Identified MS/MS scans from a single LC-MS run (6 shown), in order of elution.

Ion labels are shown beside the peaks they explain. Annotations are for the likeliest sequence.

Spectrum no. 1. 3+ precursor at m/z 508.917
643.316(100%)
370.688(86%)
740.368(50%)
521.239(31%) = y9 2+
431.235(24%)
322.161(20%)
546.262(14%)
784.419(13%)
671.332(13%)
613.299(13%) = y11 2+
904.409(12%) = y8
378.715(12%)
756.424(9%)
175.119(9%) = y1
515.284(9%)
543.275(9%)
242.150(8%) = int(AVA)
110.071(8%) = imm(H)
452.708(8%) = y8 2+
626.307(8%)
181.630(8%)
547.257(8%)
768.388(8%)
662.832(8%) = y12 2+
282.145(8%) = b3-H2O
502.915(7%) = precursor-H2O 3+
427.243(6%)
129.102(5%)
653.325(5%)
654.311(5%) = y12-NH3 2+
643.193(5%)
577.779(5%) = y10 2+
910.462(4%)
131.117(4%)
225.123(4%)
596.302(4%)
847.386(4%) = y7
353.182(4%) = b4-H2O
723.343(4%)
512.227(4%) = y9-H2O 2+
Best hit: EAVAIHGGKDQEDR
Assignment confidence: 0.99
Alternatives: none close
Residues the ladder does not order: E1-A2, G8-D13

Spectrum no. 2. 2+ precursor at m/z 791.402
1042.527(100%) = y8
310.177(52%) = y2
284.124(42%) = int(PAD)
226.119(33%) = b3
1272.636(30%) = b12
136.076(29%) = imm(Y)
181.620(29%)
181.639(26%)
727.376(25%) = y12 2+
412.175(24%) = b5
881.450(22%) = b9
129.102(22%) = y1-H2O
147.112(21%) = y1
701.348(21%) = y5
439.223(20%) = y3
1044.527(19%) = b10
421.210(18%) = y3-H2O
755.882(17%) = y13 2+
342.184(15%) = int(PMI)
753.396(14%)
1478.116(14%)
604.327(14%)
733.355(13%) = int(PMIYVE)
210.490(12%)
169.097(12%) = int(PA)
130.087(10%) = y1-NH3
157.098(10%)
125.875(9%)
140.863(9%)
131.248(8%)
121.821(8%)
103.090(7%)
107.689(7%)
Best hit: AGPADKPMIYVEYK
Assignment confidence: 0.99
Alternatives: none close
Residues the ladder does not order: A4-D5, P7-I9

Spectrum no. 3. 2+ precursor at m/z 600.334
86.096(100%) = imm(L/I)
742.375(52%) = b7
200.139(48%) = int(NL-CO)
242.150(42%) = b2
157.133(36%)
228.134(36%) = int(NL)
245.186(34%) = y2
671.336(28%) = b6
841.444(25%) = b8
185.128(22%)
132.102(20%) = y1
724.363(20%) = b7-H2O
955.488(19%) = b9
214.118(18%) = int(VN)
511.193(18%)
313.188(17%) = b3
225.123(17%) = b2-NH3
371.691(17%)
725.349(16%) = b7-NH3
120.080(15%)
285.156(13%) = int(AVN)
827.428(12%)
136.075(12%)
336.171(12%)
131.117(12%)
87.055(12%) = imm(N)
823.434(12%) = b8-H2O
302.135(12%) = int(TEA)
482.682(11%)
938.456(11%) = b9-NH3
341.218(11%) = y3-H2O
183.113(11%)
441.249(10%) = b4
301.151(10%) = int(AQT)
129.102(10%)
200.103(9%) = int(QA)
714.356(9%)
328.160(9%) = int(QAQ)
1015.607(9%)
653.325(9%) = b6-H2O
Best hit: LQAQTEAVNLL
Assignment confidence: 0.99
Alternatives: none close
Residues the ladder does not order: L1-Q2, T5-E6

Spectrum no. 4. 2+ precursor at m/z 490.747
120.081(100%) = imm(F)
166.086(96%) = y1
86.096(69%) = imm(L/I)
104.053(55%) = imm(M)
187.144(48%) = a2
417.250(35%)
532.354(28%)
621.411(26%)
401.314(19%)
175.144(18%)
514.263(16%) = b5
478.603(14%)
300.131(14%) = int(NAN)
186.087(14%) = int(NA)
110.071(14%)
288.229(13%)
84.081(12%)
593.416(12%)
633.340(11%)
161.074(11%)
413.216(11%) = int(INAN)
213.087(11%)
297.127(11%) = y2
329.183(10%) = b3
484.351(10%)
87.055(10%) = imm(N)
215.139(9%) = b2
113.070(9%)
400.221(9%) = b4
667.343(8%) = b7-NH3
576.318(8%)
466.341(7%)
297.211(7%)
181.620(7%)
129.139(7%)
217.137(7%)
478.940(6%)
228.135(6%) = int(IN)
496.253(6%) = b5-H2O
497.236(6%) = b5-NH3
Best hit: TINANIGMF
Assignment confidence: 0.99
Alternatives: none close
Source protein: ATP synthase subunit b, chloroplastic (atpF, P56759)
Protein positions: 168-176
Residues the ladder does not order: T1-I2, I6-G7

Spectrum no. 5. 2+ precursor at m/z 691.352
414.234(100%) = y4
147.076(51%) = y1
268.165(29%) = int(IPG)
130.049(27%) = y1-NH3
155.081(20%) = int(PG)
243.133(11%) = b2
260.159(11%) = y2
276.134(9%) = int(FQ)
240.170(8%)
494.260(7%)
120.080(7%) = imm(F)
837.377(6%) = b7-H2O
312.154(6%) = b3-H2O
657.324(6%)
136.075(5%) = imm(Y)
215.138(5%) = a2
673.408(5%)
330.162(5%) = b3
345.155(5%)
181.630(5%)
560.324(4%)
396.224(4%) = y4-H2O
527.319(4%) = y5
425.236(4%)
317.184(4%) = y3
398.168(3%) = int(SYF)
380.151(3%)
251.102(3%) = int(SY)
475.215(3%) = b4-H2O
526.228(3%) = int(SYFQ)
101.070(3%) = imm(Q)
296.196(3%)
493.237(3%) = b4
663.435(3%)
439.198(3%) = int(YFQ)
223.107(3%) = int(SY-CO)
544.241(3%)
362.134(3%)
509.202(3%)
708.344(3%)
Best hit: LESYFQSIPGIQ
Assignment confidence: 0.99
Alternatives: none close
Residues the ladder does not order: L1-E2, F5-S7

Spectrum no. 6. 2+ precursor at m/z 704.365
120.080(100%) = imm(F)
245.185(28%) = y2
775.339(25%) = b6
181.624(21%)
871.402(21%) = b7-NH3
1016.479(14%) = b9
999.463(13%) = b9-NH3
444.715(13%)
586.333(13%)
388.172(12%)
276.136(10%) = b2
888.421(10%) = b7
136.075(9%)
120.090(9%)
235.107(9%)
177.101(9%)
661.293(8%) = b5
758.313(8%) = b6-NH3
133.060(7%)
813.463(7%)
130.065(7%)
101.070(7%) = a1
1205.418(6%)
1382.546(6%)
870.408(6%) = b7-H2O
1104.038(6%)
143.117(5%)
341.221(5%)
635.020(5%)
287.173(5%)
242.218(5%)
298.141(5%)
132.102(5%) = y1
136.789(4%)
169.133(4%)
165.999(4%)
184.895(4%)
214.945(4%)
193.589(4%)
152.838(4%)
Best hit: QFQEQNLAGFLL
Assignment confidence: 0.99
Alternatives: none close
Source protein: Importin subunit beta-1 (KPNB1, Q9FJD4)
Protein positions: 29-40
Residues the ladder does not order: Q1-F2, Q3-Q5, A8-G9

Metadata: This one is from Arabidopsis thaliana. Sample details: genotype: DCS2 overexpression (YFP tag); treatment: immunoprecipitation bait DCS2 (YFP tag). Digestion enzyme: trypsin. The instrument in this experiment was Orbitrap Fusion; ions were fragmented by HCD.